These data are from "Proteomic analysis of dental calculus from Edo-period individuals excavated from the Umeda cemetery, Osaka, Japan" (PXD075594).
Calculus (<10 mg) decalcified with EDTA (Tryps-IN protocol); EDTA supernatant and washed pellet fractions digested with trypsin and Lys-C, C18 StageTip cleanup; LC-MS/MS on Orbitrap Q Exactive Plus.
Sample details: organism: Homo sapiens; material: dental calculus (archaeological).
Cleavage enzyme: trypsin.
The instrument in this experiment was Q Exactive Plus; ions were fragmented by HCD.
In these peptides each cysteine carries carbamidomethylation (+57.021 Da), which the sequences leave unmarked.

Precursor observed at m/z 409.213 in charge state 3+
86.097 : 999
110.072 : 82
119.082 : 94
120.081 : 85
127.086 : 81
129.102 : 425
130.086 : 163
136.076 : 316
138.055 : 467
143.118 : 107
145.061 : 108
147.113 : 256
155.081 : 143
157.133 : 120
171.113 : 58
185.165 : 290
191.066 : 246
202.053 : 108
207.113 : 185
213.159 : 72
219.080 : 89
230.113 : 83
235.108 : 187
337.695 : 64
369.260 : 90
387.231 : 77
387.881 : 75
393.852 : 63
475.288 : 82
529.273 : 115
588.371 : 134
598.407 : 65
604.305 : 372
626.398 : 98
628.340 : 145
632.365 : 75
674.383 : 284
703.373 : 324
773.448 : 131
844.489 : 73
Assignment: AM[Oxidation]YAVGGGKLN[Deamidated]K
Chance of being right: 80%
Measured neutral mass: 1224.617 Da
Fragment matches: 147.113 y(1); 674.383 y(7); 337.695 y(7)++; 773.448 y(8); 387.231 y(8)++; 844.489 y(9); 219.080 b(2); 129.102 y(1)-H2O; 130.086 y(1)-NH3; 155.081 b(2)-CH4SO; 387.881 precursor-CH4SO+++; 86.097 immonium L/I; 136.076 immonium Y